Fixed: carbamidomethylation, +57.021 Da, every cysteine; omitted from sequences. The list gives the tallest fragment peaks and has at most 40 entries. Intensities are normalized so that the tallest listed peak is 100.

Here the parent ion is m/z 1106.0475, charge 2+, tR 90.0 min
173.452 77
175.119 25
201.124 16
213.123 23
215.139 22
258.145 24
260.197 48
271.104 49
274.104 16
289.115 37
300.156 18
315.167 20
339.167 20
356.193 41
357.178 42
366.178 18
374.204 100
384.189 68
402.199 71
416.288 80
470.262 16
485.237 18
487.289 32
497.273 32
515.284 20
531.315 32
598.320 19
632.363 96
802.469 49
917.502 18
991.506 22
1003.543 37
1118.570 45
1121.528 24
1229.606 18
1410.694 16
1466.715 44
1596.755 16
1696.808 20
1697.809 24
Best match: SGSGLLTEGYQDSNGITDGVLK
Match confidence: near certain, 99%
Modified residues: none; Formula: C93H151N25O37; Calculated monoisotopic mass: 2210.0703 Da; Precursor mass error: +4.6 ppm; Share of listed intensity explained: 71%; Species: Fusobacterium nucleatum; Neutral mass: 2210.080 Da; Stretches of unproven order: S1-G4, T7-E8, G9-Q11, S13-N14, G15-I16, G19-V20, L21-K22
Assigned peaks: internal LT (215.139), internal SGL (258.145), y2 (260.197), b4-18 (271.104), internal TDG (274.104), b4 (289.115), internal GSGL (315.167), a5 (374.204), b5-18 (384.189), b5 (402.199), y4 (416.288), a6 (487.289), b6-18 (497.273), b6 (515.284), y5 (531.315), b7-18 (598.320), y6 (632.363), y8 (802.469), y10 (1003.543), y11 (1118.570), y12-17 (1229.606), y14 (1466.715), y16 (1696.808), y16 isotope (1697.809)

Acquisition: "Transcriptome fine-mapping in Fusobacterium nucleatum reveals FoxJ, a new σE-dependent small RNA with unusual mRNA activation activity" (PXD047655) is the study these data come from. Organism(s): Fusobacterium nucleatum subsp. nucleatum ATCC 23726. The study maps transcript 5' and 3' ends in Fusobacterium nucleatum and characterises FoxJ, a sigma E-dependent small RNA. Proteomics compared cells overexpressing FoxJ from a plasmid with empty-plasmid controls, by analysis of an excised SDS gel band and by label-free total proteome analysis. Sample details: strain: ATCC 23726; material: cells; genome: NZ_CP028109.1. Proteolytic enzyme: trypsin. Spectra were recorded on Orbitrap Fusion using HCD fragmentation.